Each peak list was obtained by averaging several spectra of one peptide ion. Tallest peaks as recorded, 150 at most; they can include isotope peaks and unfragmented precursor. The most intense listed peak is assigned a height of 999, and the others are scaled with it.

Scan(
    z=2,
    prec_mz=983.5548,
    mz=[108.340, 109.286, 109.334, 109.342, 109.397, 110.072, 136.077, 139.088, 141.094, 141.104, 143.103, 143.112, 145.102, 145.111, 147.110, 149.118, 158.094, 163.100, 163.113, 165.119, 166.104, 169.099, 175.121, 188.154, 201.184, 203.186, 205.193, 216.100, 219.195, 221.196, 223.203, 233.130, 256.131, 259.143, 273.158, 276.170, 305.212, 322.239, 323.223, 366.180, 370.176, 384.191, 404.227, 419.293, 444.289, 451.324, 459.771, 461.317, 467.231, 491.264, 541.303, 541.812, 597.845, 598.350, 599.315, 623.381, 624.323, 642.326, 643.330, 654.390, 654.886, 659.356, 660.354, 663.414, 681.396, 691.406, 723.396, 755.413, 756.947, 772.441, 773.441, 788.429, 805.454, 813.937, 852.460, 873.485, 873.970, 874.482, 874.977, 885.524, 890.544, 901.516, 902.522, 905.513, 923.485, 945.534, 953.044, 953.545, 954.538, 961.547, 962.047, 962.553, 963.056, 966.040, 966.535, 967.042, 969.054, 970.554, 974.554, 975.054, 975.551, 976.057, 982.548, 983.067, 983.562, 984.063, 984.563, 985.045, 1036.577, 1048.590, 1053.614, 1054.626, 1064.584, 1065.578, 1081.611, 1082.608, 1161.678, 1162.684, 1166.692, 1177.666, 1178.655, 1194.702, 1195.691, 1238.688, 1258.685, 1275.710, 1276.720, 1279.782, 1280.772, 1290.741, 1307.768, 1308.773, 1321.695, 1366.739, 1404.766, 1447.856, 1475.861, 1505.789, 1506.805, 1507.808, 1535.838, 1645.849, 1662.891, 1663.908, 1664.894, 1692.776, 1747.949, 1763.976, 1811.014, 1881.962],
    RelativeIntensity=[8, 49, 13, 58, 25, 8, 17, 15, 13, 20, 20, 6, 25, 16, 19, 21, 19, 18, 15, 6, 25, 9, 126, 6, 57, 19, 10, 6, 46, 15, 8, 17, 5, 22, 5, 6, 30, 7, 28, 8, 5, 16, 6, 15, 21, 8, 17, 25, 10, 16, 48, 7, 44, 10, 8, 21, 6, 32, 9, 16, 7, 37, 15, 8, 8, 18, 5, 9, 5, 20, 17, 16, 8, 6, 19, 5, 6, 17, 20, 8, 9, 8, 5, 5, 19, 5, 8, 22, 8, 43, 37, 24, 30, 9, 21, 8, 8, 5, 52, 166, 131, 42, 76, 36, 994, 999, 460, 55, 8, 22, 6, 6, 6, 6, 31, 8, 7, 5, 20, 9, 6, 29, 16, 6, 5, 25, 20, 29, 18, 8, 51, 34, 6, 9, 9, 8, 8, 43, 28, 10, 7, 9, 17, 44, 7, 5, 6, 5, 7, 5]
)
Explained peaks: p++ iso1 = 984.06 | p++ = 983.56 | p++ iso2 = 984.56 | p-NH3++ = 975.05 | p-NH3++ iso1 = 975.55 | y1 = 175.12 | p-H2O++ = 974.55 | b8 = 1307.77 | b7++ = 597.85 | y13 = 1505.79 | p-NH3++ iso2 = 976.06 | y6 = 659.36 | b8 iso1 = 1308.77 | y6-NH3 = 642.33 | b6 = 1081.61 | tag ion = 305.21 | b7 = 1194.70 | a8 = 1279.78 | y13 iso1 = 1506.81 | b1 = 461.32 | y11 = 1275.71 | y9 = 1048.59 | y2-NH3 = 259.14 | y11 iso1 = 1276.72 | a7 = 1166.69 | y7 = 772.44 | PA-CO internal = 141.10 | y1-NH3 = 158.09 | b3 = 691.41 | a8 iso1 = 1280.77 | y7 iso1 = 773.44 | Imm-Y = 136.08 | PASQ internal = 384.19 | b4-NH3 = 788.43 | b7 iso1 = 1195.69 | b8++ = 654.39 | y4 = 491.26 | y6 iso1 = 660.35 | b7++ iso1 = 598.35 | y13 iso2 = 1507.81 | y6-NH3 iso1 = 643.33 | b7-NH3 = 1177.67 | y12 = 1404.77 | PA internal = 169.10 | y7-NH3 = 755.41 | b6 iso1 = 1082.61 | b8-NH3 = 1290.74 | y8 = 885.52 | a3 = 663.41 | b5-NH3 = 901.52 | a10 = 1447.86 | b10 = 1475.86 | b4 = 805.45 | y10 = 1161.68 | b8++ iso1 = 654.89 | b6-NH3 = 1064.58 | y3 = 404.23 | b7-NH3 iso1 = 1178.66 | a6 = 1053.61 | a6 iso1 = 1054.63 | SQ internal = 216.10 | y2 = 276.17 | b6-NH3 iso1 = 1065.58 | y10 iso1 = 1162.68 | y11-NH3 = 1258.69 | b5-NH3 iso1 = 902.52 | PAS internal = 256.13
Peptide matches:
1) [+304.2054]-RTENLYILPASQTR, 99%
PTMs: an iTRAQ 8-plex tag on the N-terminus
Molecular formula: C79[13C]7H144N25[15N]O26
Monoisotopic mass: 1965.0950 Da
Matched intensity: 74%
From protein: Septum site-determining protein MinD (minD, P0AEZ3)

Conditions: The sample originates from Escherichia coli. Fragmentation | HCD.